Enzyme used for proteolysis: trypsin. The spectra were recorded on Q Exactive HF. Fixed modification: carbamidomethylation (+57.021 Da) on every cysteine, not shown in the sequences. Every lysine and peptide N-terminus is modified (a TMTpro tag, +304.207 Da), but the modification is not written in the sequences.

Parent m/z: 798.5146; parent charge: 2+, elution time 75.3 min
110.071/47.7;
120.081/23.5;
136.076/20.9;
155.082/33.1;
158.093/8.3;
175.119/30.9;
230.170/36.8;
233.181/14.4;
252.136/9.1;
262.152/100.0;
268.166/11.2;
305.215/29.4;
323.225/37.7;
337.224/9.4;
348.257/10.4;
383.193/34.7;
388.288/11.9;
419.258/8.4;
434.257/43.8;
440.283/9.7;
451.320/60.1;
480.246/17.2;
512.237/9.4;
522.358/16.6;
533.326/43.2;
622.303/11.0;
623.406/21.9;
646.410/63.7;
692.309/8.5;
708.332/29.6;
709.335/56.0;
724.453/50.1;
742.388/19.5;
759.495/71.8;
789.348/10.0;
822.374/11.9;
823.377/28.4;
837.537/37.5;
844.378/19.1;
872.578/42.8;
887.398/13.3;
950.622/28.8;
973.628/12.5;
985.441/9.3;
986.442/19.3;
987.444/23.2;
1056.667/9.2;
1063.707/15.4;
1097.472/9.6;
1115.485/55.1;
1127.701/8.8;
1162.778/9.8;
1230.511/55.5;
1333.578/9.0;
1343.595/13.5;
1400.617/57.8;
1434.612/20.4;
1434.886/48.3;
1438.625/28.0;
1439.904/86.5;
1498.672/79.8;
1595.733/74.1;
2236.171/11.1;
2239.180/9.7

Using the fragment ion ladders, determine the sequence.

For the precursor at m/z 798.5146 in charge state 2+, the neutral mass is 1595.015 Da.

y series from the C-terminal end, starting value H2O + H+ (19.018):
y1 451.320: +432.302 = K(+304.21)
y2 522.358: +71.038 = A
y3 623.406: +101.048 = T
y4 724.453: +101.047 = T
y5 837.537: +113.084 = L/I
y6 950.622: +113.085 = L/I
y7 1063.707: +113.085 = L/I
y8 1162.778: +99.071 = V
From the last y ion to the whole peptide (MH+): 433.24 = E with the terminal +304.21

b ions read from the N-terminal end; the starting point is a proton (1.007):
b1 434.257: +433.250 = E with the terminal +304.21
b2 533.326: +99.069 = V
b3 646.410: +113.084 = L/I
b4 759.495: +113.085 = L/I
b5 872.578: +113.083 = L/I
b6 973.628: +101.050 = T
Mass difference, last b ion to MH+ minus H2O: 604.38 = an open gap

The peptide assignment is EVIIITTAK, for which the calculated mass is 1595.015 Da. Telling L from I takes more than these masses.

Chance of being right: 0.99
Fragment assignments:
451.320 → y1
522.358 → y2
623.406 → y3
724.453 → y4
837.537 → y5
950.622 → y6
1063.707 → y7
1162.778 → y8
434.257 → b1
533.326 → b2
646.410 → b3
759.495 → b4
872.578 → b5
973.628 → b6
1056.667 → b7-18
1127.701 → b8-18
305.215 → intact tag